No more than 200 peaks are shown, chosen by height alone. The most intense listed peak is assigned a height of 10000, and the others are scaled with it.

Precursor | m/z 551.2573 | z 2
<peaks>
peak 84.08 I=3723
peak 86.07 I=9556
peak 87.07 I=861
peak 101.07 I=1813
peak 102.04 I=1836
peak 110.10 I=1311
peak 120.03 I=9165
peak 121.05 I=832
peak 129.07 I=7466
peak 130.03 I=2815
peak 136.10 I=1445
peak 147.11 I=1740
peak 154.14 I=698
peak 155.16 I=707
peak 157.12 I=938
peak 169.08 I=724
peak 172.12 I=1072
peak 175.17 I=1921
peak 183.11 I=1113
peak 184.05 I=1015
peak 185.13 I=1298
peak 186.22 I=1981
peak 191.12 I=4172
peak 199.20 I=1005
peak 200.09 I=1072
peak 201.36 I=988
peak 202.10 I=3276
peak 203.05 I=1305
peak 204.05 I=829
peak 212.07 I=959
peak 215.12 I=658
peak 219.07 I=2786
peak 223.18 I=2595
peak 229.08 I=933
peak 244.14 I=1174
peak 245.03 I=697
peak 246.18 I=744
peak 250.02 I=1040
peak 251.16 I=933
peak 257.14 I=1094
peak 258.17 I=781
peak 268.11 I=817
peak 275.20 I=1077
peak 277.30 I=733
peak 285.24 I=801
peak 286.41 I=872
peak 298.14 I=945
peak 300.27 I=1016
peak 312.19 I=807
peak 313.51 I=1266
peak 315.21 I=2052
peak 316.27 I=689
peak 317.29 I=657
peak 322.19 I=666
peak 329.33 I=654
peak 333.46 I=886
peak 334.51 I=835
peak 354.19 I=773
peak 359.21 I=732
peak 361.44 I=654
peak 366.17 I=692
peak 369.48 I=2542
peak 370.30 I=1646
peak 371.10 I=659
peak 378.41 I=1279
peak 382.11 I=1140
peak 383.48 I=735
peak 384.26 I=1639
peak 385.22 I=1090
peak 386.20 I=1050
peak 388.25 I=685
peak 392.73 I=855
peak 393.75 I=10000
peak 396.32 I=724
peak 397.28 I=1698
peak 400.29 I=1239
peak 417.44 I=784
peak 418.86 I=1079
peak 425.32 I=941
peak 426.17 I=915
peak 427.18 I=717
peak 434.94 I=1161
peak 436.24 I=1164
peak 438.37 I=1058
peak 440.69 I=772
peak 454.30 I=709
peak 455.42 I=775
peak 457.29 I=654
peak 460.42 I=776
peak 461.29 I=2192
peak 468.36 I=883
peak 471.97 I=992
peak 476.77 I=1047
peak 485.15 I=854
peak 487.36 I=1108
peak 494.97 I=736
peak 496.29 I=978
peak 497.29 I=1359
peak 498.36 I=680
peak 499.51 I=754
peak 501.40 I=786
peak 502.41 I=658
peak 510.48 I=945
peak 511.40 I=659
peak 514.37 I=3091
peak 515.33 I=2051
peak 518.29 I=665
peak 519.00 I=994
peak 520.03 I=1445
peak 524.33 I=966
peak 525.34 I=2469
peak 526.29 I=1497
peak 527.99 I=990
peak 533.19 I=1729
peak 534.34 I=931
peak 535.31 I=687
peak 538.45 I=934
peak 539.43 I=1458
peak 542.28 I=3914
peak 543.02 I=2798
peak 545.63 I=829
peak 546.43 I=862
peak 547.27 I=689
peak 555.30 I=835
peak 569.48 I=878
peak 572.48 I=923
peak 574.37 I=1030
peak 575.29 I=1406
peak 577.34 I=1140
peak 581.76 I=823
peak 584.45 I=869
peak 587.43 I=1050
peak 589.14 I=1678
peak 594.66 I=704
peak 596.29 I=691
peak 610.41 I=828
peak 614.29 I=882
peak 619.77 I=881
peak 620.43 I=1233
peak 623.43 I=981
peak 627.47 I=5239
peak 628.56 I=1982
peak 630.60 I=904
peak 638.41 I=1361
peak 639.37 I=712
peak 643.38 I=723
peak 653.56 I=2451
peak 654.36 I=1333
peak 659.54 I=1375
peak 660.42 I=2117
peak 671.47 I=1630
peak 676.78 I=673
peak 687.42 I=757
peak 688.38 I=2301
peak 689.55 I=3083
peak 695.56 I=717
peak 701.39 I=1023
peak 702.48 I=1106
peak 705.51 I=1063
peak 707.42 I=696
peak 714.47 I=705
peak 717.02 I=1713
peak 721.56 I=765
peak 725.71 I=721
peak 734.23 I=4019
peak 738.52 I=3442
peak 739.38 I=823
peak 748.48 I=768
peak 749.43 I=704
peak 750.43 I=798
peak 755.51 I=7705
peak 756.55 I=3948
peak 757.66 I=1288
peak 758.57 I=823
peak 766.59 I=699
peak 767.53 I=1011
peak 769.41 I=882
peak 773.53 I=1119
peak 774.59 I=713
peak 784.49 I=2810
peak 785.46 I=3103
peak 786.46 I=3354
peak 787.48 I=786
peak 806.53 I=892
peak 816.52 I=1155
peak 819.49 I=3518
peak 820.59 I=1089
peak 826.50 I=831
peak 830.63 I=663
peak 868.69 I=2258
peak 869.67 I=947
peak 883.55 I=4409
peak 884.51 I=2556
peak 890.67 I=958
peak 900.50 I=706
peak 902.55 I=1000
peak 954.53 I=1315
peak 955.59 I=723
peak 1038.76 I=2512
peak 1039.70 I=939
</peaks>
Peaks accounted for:
y1	147.11
y4	438.37
y5	525.34
y6	638.41
y7	769.41
y8	826.50
y9	883.55
y10	954.53
b2	219.07
b6	577.34
y1-H2O	129.07
b4-H2O	315.21
a2	191.12
precursor-H2O++	542.28
L/I immonium	86.07
y6 M+1	639.37
y9 M+1	884.51
Proposed peptide: FAGGMLSGSM[+15.9949]K 99%
Mods: oxidation on M10; Calculated mass: 1100.4995 Da; Bond coverage: 8 of 10; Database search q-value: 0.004; Taxon: Toxoplasma gondii; Neutral mass: 1100.500 Da

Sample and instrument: Organism: Toxoplasma gondii. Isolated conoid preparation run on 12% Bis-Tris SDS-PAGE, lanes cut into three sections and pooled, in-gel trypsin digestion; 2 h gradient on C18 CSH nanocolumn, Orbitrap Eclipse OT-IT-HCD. Proteins were subjected to digestion with trypsin. Run on Orbitrap Eclipse. Fragment tolerance: 0.5 m/z.